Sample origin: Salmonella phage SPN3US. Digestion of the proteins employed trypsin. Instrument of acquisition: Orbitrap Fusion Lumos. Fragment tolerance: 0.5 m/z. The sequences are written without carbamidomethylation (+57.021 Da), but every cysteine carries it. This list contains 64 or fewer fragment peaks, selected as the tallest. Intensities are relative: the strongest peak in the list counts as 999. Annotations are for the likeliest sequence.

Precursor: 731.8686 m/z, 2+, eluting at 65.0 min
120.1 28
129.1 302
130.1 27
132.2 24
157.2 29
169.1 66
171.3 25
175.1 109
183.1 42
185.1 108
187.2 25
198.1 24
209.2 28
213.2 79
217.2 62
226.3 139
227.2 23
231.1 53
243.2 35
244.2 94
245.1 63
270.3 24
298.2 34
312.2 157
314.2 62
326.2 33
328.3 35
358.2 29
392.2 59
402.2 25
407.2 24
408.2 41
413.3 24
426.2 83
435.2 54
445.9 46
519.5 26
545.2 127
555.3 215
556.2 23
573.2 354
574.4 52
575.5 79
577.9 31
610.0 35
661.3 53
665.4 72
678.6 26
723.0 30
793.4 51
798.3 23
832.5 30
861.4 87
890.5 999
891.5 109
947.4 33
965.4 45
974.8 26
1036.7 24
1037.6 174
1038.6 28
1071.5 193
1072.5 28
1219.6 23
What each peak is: [(175.1, "y1 +R"), (435.2, "y3 +LF"), (665.4, "y5 +TE"), (793.4, "y6 +Q"), (890.5, "y7 +P"), (445.9, "y7++"), (1037.6, "y8 +F"), (519.5, "y8++"), (183.1, "b2 +(-17.03)-QA"), (298.2, "b3 +D"), (426.2, "b4 +K"), (573.2, "b5 +F"), (798.3, "b7 +PQ"), (157.2, "y1-H2O"), (408.2, "b4-H2O"), (555.3, "b5-H2O"), (270.3, "a3"), (545.2, "a5"), (723.0, "p-H2O++"), (120.1, "immonium F"), (574.4, "b5 isotope"), (891.5, "y7 isotope"), (1038.6, "y8 isotope")]
Plausible peptides:
- (-17.03)-QADKFPQTELFR [very high]
Elemental formula: C67H99N17O20 | Calculated monoisotopic mass: 1461.7252 Da | Precursor mass error: -1.8 ppm | Cleavages seen: 8 of 11 | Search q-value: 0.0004